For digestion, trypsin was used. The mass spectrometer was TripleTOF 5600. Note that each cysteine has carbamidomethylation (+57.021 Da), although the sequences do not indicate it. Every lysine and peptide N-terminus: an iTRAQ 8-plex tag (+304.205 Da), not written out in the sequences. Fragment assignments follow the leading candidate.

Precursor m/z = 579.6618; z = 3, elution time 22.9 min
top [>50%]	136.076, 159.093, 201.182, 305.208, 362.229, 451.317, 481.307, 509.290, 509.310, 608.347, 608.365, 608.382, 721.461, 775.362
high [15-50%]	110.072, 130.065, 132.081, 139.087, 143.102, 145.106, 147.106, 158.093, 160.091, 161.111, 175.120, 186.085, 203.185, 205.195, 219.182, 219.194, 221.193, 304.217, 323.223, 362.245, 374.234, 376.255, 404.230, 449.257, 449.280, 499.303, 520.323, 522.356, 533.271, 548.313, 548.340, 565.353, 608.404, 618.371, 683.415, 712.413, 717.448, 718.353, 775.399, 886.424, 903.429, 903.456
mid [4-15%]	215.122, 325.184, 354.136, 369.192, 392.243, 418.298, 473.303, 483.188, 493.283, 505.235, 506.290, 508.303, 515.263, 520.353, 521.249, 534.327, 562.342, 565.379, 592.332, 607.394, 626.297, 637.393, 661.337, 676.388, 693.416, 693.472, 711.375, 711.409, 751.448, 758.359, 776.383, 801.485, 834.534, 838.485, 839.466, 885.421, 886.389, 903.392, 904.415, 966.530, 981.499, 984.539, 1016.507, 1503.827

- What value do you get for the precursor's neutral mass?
  1735.964 Da; that is (m/z − 1.00728) times 3.

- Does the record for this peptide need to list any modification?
  No modification to report.

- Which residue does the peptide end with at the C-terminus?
  Arginine (R)

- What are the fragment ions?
  175.120 y1; 404.230 y3; 533.271 y4; 661.337 y5; 718.353 y6; 775.362 y7; 903.429 y8; 1016.507 y9; 362.229 b1; 509.310 b2; 608.365 b3; 721.461 b4; 834.534 b5; 158.093 y1-NH3; 515.263 y4-H2O; 758.359 y7-NH3; 885.421 y8-H2O; 886.389 y8-NH3; 481.307 a2

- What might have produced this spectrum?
  GFVLLQGGQEQTR
Assignment confidence: almost certain

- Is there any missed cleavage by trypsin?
  Missed cleavages: none.

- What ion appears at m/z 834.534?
  Peak at m/z 834.534, assigned b5: the first 5 residues (GFVLL), charge 1+.

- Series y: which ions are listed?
  y1, y3, y4, y5, y6, y7, y8 and y9.

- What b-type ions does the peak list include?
  b1, b2, b3, b4 and b5.